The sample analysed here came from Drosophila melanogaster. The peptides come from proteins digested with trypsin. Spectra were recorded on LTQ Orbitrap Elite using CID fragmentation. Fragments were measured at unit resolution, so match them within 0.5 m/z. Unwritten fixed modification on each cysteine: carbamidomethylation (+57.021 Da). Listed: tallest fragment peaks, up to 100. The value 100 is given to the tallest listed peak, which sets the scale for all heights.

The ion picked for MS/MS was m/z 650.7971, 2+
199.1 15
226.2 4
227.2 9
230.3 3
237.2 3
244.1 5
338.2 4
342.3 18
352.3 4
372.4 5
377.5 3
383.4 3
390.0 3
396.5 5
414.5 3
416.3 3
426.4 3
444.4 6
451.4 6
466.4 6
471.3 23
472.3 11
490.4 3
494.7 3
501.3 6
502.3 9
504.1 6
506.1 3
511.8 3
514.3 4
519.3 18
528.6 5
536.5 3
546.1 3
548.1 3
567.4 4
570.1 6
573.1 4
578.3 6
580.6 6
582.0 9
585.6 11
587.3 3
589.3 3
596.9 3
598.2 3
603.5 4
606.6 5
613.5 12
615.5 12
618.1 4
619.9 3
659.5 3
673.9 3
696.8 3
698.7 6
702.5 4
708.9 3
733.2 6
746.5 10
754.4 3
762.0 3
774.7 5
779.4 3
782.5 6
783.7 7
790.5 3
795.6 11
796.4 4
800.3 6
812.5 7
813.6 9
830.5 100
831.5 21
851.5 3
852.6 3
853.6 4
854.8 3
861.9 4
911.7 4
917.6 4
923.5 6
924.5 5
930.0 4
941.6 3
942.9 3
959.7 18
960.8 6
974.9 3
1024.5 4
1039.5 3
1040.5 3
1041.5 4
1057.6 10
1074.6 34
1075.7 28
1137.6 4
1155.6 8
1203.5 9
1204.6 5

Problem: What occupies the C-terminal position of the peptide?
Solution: K, lysine.

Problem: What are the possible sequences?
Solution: PEDEPTIEENK
Assignment confidence: secure

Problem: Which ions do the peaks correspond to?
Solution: 830.5 [y7], 1074.6 [y9], 1075.7 [y9+i], 471.3 [b4], 831.5 [y7+i], 959.7 [y8], 342.3 [b3], 519.3 [y4], 199.1 [a2], 1057.6 [y9-NH3], 813.6 [y7-NH3], 502.3 [y4-NH3], 1203.5 [y10], 227.2 [b2], 812.5 [y7-H2O], 960.8 [y8+i], 782.5 [b7], 1204.6 [y10+i], 1137.6 [b10-NH3], 1040.5 [b9], 941.6 [y8-H2O]

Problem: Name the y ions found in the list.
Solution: y4, y7, y8, y9 and y10.

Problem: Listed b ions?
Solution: b2, b3, b4, b7 and b9.

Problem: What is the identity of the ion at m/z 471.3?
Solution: The ion b4 accounts for m/z 471.3: the first 4 residues (PEDE), charge 1+.